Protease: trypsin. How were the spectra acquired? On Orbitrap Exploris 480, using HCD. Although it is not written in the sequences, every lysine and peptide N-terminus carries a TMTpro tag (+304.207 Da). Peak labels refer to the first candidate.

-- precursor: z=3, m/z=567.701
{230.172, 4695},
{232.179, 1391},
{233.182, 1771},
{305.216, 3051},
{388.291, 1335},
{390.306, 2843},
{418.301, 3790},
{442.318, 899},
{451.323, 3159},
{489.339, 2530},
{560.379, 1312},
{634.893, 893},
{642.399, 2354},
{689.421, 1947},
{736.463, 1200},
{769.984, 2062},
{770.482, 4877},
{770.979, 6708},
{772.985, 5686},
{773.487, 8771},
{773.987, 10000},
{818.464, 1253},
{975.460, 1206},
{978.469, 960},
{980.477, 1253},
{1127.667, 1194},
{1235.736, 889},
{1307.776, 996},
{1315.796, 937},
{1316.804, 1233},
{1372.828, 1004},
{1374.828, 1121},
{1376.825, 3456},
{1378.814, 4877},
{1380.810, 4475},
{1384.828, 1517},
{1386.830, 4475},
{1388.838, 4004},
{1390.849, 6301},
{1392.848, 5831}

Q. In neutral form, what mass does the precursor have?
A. In daltons, 1700.081, from (m/z − 1.00728) × 3.

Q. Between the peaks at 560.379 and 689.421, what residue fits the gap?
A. The gap amounts to 129.042; the matching residue is glutamate (E) at residue mass 129.043.

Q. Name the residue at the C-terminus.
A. Lysine, symbol K.

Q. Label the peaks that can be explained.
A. 305.216 [tag ion], 390.306 [a1], 418.301 [b1], 442.318 [y2++], 451.323 [y1], 489.339 [b2], 560.379 [b3], 642.399 [y6++], 689.421 [b4], 818.464 [b5]

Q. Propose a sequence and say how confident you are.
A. IAAEEKK, almost certain, 98%

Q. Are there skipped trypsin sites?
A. n = 1; after K6.